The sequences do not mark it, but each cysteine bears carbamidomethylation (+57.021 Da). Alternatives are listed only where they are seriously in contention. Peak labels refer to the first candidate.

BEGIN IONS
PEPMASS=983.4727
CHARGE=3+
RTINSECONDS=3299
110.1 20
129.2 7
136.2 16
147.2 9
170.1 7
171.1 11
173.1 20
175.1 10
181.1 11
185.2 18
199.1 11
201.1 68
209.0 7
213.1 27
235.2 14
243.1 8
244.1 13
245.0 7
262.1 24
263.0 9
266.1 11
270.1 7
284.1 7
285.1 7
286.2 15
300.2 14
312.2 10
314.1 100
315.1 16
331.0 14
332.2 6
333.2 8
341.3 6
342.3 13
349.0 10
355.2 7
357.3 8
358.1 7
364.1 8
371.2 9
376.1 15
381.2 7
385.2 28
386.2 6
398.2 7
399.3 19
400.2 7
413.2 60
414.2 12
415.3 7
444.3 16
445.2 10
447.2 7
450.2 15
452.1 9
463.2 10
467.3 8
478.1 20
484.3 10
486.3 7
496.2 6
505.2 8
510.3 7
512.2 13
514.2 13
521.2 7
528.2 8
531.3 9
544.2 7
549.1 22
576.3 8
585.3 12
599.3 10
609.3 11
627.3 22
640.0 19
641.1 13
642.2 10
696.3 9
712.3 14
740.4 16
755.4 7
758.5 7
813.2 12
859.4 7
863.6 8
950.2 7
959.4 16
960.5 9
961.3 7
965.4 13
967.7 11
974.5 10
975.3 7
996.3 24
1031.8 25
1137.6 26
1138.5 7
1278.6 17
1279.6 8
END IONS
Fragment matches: 110.1 immonium H, 136.2 immonium Y, 147.2 y(1), 173.1 a(2), 201.1 b(2), 286.2 a(3), 314.1 b(3), 376.1 y(4), 385.2 a(4), 413.2 b(4), 414.2 b(4) 13C, 484.3 a(5), 505.2 y(5), 512.2 b(5), 642.2 y(6), 813.2 y(22)(3+), 859.4 a(8), 863.6 y(15)(2+), 959.4 y(9), 960.5 y(9) 13C, 967.7 y(17)(2+), 996.3 y(18)(2+), 1137.6 y(21)(2+), 1278.6 y(11), 1279.6 y(11) 13C
Ranking: {"AEIVVYPDAGHAFNADYRPGYHEASAK": "99%"}
Modified residues: none
Error: +2.5 ppm
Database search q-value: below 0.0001
Neutral mass: 2947.396 Da
Order taken from the database: A1-E2, P7-A9, H11-A12, F13-D16, Y17-R18, P19-Y21, A24-A26

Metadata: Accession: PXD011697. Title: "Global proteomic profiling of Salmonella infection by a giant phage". The material is from Salmonella phage SPN3US. Recorded for this sample: material: cells; medium: M9CA medium with glucose. The digest was prepared with trypsin. Acquisition instrument: Orbitrap Fusion Lumos. The fragment scans are low resolution (about ±0.5 m/z).